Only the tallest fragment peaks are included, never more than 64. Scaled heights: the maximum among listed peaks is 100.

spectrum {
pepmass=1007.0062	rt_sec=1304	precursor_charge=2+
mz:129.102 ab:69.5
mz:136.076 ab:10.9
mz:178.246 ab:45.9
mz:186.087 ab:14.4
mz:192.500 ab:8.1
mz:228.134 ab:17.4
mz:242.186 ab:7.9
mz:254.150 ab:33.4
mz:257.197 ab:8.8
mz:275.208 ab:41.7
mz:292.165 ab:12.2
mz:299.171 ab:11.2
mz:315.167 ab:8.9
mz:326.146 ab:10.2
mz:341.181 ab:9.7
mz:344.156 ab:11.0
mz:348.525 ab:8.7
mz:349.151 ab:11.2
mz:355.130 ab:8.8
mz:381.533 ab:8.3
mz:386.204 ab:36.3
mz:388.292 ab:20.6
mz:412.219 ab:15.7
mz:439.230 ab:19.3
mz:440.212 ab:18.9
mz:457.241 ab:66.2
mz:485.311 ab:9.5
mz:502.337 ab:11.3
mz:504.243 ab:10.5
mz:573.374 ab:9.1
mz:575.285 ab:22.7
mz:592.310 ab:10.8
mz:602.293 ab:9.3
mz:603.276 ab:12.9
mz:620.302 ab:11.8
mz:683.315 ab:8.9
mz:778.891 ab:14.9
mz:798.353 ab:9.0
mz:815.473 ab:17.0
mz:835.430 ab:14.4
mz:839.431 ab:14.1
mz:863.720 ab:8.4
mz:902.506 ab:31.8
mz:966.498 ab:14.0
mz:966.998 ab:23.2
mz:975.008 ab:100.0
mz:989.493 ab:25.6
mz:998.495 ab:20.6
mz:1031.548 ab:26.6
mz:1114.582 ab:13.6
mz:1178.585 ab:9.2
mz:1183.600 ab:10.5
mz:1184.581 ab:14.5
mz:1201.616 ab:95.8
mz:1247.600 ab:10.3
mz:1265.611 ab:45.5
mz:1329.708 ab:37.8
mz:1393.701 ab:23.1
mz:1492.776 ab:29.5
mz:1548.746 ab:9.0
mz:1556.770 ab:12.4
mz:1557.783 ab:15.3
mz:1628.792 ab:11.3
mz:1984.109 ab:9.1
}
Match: ASLNAYKSM[+15.9949]ESGANANLKK, confident, 99%
Modifications: oxidation on M9 | Molecular formula: C84H141N25O30S | Explained intensity: 76% | Bonds covered: 12 of 18 | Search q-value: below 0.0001 | From protein: MotA/TolQ/ExbB proton channel family protein (CLI71_07610, A0A0H5B5E1) | Residues: 137-155 | Precursor neutral mass: 2011.998 Da | Stretches of unproven order: A1-N4, G12-N14
What each peak is: 129.102 = y1-18 | 136.076 = Y immonium | 186.087 = internal NA | 228.134 = internal LN | 242.186 = internal LK | 254.150 = b3-18 | 257.197 = y2-18 | 275.208 = y2 | 292.165 = internal YK | 299.171 = internal LNA | 315.167 = internal SLN | 349.151 = internal NAY | 386.204 = b4 | 388.292 = y3 | 439.230 = b5-18 | 440.212 = b5-17 | 457.241 = b5 | 485.311 = y4-17 | 502.337 = y4 | 573.374 = y5 | 592.310 = a6 | 602.293 = b6-18 | 603.276 = b6-17 | 620.302 = b6 | 778.891 = y14^2 | 815.473 = y8 | 835.430 = b8 | 902.506 = y9 | 975.008 = precursor-64^2 | 998.495 = precursor-17^2 | 1031.548 = y10 | 1114.582 = y11-64 | 1178.585 = y11 | 1201.616 = y12-64 | 1247.600 = y12-18 | 1265.611 = y12 | 1329.708 = y13-64 | 1393.701 = y13 | 1492.776 = y14-64 | 1556.770 = y14 | 1557.783 = y14 13C

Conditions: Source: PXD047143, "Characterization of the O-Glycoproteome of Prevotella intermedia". Sample organism: Prevotella intermedia ATCC 25611 = DSM 20706. Sample conditions: strain: ATCC 25611. Proteins were proteolysed with trypsin. Analysis was carried out on Orbitrap Fusion Lumos.